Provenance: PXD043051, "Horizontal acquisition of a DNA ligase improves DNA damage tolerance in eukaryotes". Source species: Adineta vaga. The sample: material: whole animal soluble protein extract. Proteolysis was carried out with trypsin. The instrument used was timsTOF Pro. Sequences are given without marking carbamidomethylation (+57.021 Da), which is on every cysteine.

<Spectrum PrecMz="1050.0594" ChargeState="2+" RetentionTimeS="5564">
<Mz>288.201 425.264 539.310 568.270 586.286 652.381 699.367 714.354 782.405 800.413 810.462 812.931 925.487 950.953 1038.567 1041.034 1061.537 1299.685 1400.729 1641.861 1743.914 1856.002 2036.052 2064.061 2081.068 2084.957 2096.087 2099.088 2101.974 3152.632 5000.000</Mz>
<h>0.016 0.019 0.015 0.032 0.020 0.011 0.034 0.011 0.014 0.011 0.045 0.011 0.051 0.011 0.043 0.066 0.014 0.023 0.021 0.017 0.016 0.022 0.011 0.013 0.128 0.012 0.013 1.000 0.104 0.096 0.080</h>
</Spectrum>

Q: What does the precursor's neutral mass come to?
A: Using (m/z − 1.00728) × 2, the mass is 2098.104 Da.

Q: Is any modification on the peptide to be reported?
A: None.

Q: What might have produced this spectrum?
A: GADLTQLTNFLDGTLNHIR (good, 90%)

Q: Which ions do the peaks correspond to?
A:
mz,ion
288.20,y2+
425.26,y3+
539.31,y4+
568.27,b6-H2O+
586.29,b6+
652.38,y5+
699.37,b7+
782.41,b8-H2O+
800.41,b8+
810.46,y7+
812.93,y14-NH3++
925.49,y8+
1038.57,y9+
1041.03,precursor-H2O++
1061.54,b10+
1299.69,y11+
1400.73,y12+
1641.86,y14+
1856.00,y16+
2099.09,precursor+

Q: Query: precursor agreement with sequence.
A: With a calculated m/z of 1050.0476, the error comes to +11.2 ppm.

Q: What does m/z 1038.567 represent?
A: The ion y9+ gives the peak at m/z 1038.567; it corresponds to the last 9 residues (LDGTLNHIR), charge 1+.

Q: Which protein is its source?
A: Nucleoprotein TPR (XAT740_LOCUS21007, A0A814SYC3, Adineta ricciae), residues 30 to 48 (shared; other genes: 2).

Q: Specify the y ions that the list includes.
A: y2, y3, y4, y5, y7, y8, y9, y11, y12, y14 and y16.